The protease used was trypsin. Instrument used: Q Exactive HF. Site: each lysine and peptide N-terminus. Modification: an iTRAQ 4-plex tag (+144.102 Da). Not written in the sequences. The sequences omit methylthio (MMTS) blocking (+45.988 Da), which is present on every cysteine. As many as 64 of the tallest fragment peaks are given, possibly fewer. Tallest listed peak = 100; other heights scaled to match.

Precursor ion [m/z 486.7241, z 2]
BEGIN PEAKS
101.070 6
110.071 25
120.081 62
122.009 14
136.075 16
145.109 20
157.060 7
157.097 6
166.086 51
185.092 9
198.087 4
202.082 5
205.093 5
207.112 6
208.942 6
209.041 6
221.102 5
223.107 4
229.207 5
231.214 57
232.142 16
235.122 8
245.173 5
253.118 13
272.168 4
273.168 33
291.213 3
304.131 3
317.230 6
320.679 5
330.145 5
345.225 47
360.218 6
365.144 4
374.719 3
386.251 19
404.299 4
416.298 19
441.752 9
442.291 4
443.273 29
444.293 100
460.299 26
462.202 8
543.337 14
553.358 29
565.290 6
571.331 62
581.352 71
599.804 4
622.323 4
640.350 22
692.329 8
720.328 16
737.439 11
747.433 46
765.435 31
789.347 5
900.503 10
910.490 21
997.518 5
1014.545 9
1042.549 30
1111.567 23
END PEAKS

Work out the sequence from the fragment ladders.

The precursor sits at m/z 486.7241 with charge 2+, so the neutral mass is 971.434 Da.

b ladder from the N-terminus, baseline proton = 1.007:
b1 273.168: +272.161 = Q with the terminal +144.10
b2 386.251: +113.083 = L/I
b3 443.273: +57.022 = G
b4 571.331: +128.058 = Q
b5 720.328: +148.997 = C(+45.99)
Gap from the last b ion to MH+ - H2O: 234.10 = a gap that could be A + Y, or F + S, or H + P

The steps fix QLGQC{234.10}, where a mass stands for residues that they leave open. L is written for L/I.

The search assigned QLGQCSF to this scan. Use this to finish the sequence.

234.10: SF, 234.100 by calculation
Peptide mass: 971.433 Da (calculated).

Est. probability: 98%
Annotation:
- immonium Q, 101.07
- immonium F, 120.08
- whole tag, 145.11
- y1, 166.09
- a1, 245.17
- y2, 253.12
- b1, 273.17
- b2, 386.25
- b3, 443.27
- a4, 543.34
- b4, 571.33
- a5, 692.33
- b5, 720.33
- b6-H2O, 789.35